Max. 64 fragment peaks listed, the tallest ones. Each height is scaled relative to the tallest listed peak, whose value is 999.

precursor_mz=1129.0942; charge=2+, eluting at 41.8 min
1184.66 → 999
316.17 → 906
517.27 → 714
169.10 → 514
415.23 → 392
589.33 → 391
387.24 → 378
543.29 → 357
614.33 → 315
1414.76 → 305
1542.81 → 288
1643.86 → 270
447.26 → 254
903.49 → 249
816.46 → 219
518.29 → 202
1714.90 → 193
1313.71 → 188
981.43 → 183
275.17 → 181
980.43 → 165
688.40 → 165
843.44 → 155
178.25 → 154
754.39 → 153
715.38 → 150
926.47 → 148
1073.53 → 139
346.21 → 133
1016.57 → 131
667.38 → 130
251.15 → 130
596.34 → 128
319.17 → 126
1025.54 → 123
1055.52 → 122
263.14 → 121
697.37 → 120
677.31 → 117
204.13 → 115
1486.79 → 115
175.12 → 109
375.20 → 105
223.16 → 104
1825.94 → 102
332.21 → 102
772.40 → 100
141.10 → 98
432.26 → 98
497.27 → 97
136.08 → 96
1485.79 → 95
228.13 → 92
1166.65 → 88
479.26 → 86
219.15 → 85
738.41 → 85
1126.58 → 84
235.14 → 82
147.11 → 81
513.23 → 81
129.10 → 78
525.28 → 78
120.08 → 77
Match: PAFVQATGATEPALSGAVAATAAGK [confident, 99%]
Mods: none; Formula: C99H161N27O33; Calculated monoisotopic mass: 2256.1750 Da; Precursor error: -0.5 ppm; Explained intensity: 73%; Neutral mass: 2256.174 Da; Peptide ends: one end was not made by the enzyme; Order taken from the database: P1-A2, P12-A13, G16-A17
Annotation: 147.11 is y1 +K, 204.13 is y2 +G, 275.17 is y3 +A, 346.21 is y4 +A, 447.26 is y5 +T, 589.33 is y7 +AA, 688.40 is y8 +V, 816.46 is y10 +GA, 903.49 is y11 +S, 1016.57 is y12 +L, 1184.66 is y14 +PA, 1313.71 is y15 +E, 1414.76 is y16 +T, 1485.79 is y17 +A, 1542.81 is y18 +G, 1643.86 is y19 +T, 1714.90 is y20 +A, 169.10 is b2 +PA, 316.17 is b3 +F, 415.23 is b4 +V, 543.29 is b5 +Q, 614.33 is b6 +A, 715.38 is b7 +T, 772.40 is b8 +G, 843.44 is b9 +A, 1073.53 is b11 +TE, 129.10 is y1-18, 1166.65 is y14-18, 1825.94 is y21-17, 525.28 is b5-18, 697.37 is b7-18, 754.39 is b8-18, 926.47 is b10-18, 1055.52 is b11-18, 141.10 is a2, 387.24 is a4, 228.13 is internal VQ, 375.20 is internal FVQ, 497.27 is internal PALSGA, 120.08 is imm(F), 1486.79 is y17 isotope

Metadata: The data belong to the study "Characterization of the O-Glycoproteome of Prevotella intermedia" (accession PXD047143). The biological material was derived from Prevotella intermedia ATCC 25611 = DSM 20706. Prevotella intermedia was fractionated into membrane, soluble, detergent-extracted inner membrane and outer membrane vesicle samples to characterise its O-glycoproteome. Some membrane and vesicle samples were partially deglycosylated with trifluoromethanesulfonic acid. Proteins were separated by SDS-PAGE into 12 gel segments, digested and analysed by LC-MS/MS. Sample conditions: strain: ATCC 25611. Proteins were digested with trypsin. Acquired on Orbitrap Fusion Lumos.